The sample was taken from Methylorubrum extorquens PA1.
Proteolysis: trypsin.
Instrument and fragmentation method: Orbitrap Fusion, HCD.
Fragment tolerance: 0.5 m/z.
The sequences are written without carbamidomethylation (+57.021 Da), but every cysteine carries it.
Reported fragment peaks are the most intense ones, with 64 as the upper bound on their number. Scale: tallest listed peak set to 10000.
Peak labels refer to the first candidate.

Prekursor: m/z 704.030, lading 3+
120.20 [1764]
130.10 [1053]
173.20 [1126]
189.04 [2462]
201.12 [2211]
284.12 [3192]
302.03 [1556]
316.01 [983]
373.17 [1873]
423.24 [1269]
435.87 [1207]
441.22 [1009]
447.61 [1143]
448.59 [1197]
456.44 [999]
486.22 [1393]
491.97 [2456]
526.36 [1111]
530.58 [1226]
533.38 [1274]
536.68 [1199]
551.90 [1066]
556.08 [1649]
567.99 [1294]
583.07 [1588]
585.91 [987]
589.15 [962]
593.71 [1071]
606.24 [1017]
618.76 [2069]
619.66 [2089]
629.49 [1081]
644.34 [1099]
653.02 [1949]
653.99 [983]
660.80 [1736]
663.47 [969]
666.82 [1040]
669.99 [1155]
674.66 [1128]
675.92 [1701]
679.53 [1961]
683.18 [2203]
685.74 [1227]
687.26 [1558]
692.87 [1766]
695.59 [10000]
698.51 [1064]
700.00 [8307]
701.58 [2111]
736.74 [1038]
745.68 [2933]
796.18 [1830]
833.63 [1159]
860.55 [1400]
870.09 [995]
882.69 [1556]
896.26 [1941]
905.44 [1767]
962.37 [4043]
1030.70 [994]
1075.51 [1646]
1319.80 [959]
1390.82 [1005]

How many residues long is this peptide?
It contains 19 residues.

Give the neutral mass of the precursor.
2109.068 Da, obtained as 3 × (m/z − 1.00728).

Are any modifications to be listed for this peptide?
None to report.

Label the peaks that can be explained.
833.63: y7, 962.37: y8, 1075.51: y9, 660.80: y11++, 1390.82: y12, 695.59: y12++, 745.68: y13++, 796.18: y14++, 905.44: y16++, 189.04: b2, 302.03: b3, 373.17: b4, 674.66: b13++, 130.10: y1-NH3, 284.12: b3-H2O, 120.20: immonium F

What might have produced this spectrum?
TSIAFTVADELEADWSKVK, probability 99%

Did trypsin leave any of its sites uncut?
The chain stayed uncut after K17, which makes 1.

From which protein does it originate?
Xanthine dehydrogenase family protein molybdopterin-binding subunit (KEC54_26000, A0AAX3WDQ1), residues 103 to 121; number of other genes with the same peptide: 2.

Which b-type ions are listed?
b2, b3, b4 and b13.